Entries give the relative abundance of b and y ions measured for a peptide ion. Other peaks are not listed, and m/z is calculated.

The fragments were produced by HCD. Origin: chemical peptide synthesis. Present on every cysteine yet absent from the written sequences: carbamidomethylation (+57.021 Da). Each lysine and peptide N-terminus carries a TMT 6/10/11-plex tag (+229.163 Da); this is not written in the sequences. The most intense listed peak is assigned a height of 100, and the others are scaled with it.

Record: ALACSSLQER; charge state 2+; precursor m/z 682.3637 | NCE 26
175.119 100 = y1 | 301.207 75 = b1 | 414.291 50 = b2 | 950.436 50 = y8 | 1063.520 50 = y9 | 1189.608 50 = b9 | 485.328 25 = b3 | 819.423 25 = b6 | 879.399 25 = y7 | 932.507 25 = b7

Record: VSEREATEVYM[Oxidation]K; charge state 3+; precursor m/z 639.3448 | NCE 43
566.296 100 = b8++ | 376.276 77 = y1 | 329.239 46 = b1 | 351.211 33 = b4++ | 615.830 28 = b9++ | 545.313 27 = b3 | 416.271 20 = b2 | 415.732 17 = b5++ | 1131.584 15 = b8 | 523.311 13 = y2 |
501.775 12 = b7++ | 697.362 12 = b10++ | 393.225 9 = y4++ | 785.443 8 = y4 | 451.251 7 = b6++ | 686.374 5 = y3 | 1230.653 5 = b9 | 830.457 3 = b5 | 1086.570 3 = y7 | 343.691 2 = y3++ |
543.789 2 = y7++ | 701.414 2 = b4 | 1002.542 2 = b7 | 1393.716 2 = b10 | 262.159 1 = y2++ | 901.494 1 = b6

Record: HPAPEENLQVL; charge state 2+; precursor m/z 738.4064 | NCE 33
502.754 100 = b7++ | 535.319 69 = b3 | 559.296 45 = b8++ | 367.229 36 = b1 | 623.325 18 = b9++ | 445.732 17 = b6++ | 1004.500 14 = b7 | 1117.584 11 = b8 | 890.457 8 = b6 | 381.211 7 = b5++ |
231.170 6 = y2 | 761.414 6 = b5 | 132.102 5 = y1 | 672.859 4 = b10++ | 1245.642 4 = b9 | 464.282 3 = b2 | 359.229 2 = y3 | 632.372 1 = b4

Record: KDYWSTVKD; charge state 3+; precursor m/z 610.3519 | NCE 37
351.731 100 = b2++ | 491.303 20 = y2 | 433.263 19 = b3++ | 778.451 17 = y5 | 526.302 11 = b4++ | 620.342 11 = b6++ | 569.818 10 = b5++ | 691.419 10 = y4 | 590.371 9 = y3 | 702.455 7 = b2 |
1127.593 6 = y7 | 964.530 5 = y6 | 294.218 4 = b1++ | 669.877 4 = b7++ | 865.518 3 = b3 | 587.428 2 = b1 | 1051.598 1 = b4 | 1138.630 1 = b5 | 1242.620 1 = y8

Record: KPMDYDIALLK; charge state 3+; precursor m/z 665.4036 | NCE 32
604.823 100 = b6++ | 465.778 58 = b4++ | 696.883 55 = b8++ | 661.365 36 = b7++ | 489.360 30 = y2 | 673.481 30 = y4 | 602.444 24 = y3 | 376.276 23 = y1 | 753.426 21 = b9++ | 786.565 17 = y5 |
1064.655 12 = y7 | 294.218 10 = b1++ | 587.428 9 = b1 | 547.309 5 = b5++ | 809.968 5 = b10++ | 901.592 5 = y6 | 1407.776 4 = y10 | 408.264 3 = b3++ | 1208.639 3 = b6 | 930.548 2 = b4 |
1392.760 2 = b8 | 704.391 1 = y10++ | 1179.682 1 = y8 | 1321.723 1 = b7

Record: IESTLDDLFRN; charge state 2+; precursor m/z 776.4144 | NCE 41
1003.515 100 = b7 | 549.314 45 = y4 | 343.254 41 = b1 | 664.341 40 = y5 | 888.488 37 = b6 | 472.297 36 = b2 | 660.377 31 = b4 | 559.329 21 = b3 | 1080.532 10 = y9 | 1116.599 10 = b8 |
1209.575 10 = y10 | 710.388 9 = b10++

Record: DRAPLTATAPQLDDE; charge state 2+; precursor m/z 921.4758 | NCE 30
676.380 100 = b11++ | 716.310 98 = y6 | 790.436 94 = b13++ | 847.949 80 = b14++ | 1126.642 59 = b9 | 563.825 58 = b9++ | 732.922 39 = b12++ | 345.197 21 = b1 | 528.306 20 = b8++ | 612.351 15 = b10++ |
1055.605 14 = b8 | 263.087 13 = y2 | 787.347 13 = y7 | 491.198 11 = y4 | 501.298 11 = b2 | 572.335 11 = b3 | 782.472 10 = b5 | 954.557 9 = b7 | 477.782 6 = b7++ | 883.520 6 = b6 |
1351.753 5 = b11 | 378.114 4 = y3 | 148.060 3 = y1 | 619.257 3 = y5 | 888.395 2 = y8 | 669.388 1 = b4 | 959.432 1 = y9 | 1060.479 1 = y10 | 1270.616 1 = y12 | 1497.754 1 = y14

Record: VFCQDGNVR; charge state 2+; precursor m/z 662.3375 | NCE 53
175.119 100 = y1 | 329.239 89 = b1 | 445.252 50 = y4 | 476.307 42 = b2 | 274.187 14 = y2 | 636.338 8 = b3 | 879.423 4 = b5 | 388.230 3 = y3 | 560.279 3 = y5 | 764.396 2 = b4 |
848.368 1 = y7

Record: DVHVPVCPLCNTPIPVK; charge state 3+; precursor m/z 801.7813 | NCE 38
572.397 100 = y3 | 680.393 55 = b4 | 581.324 50 = b3 | 376.276 38 = y1 | 782.534 24 = y5 | 518.776 14 = b7++ | 444.266 13 = b2 | 340.700 12 = b4++ | 291.166 9 = b3++ | 345.197 9 = b1 |
438.761 8 = b6++ | 286.702 7 = y3++ | 475.344 6 = y2 | 389.226 5 = b5++ | 876.514 5 = b6 | 567.302 4 = b8++ | 685.481 4 = y4 | 623.844 3 = b9++ | 777.446 3 = b5 | 1036.545 3 = b7 |
760.881 2 = b11++ | 883.581 2 = y6 | 1157.655 2 = y8 | 703.860 1 = b10++ | 997.624 1 = y7 | 1246.682 1 = b9